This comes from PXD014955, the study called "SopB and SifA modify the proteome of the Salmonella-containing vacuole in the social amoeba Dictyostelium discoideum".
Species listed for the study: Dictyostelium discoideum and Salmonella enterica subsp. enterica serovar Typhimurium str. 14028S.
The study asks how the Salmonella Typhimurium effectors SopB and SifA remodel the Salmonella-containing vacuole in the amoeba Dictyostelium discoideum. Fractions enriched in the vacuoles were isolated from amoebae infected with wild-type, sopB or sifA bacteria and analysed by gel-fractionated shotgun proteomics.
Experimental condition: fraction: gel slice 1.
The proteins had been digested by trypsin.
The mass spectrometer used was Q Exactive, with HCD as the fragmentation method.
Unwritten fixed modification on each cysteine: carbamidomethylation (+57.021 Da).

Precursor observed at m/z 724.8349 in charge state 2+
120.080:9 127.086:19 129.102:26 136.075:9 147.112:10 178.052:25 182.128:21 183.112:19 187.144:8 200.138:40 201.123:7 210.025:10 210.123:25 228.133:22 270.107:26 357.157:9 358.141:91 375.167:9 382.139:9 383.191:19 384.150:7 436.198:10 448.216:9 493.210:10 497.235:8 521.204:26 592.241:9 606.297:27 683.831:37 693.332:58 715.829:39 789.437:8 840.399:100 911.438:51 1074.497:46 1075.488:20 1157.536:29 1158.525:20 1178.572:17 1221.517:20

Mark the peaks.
{"436.198": "y3", "606.297": "y5", "693.332": "y6", "840.399": "y7", "911.438": "y8", "1074.497": "y9", "1221.517": "y10", "228.133": "b2", "375.167": "b3", "1157.536": "y10-CH4SO", "210.123": "b2-H2O", "357.157": "b3-H2O", "358.141": "b3-NH3", "521.204": "b4-NH3", "592.241": "b5-NH3", "200.138": "a2", "715.829": "precursor-H2O^2+", "382.139": "int. M[+15.9949]YA", "120.080": "imm. F", "136.075": "imm. Y"}

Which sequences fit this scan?
QVM[+15.9949]YAFSGICTR [high]

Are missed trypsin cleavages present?
No site was missed.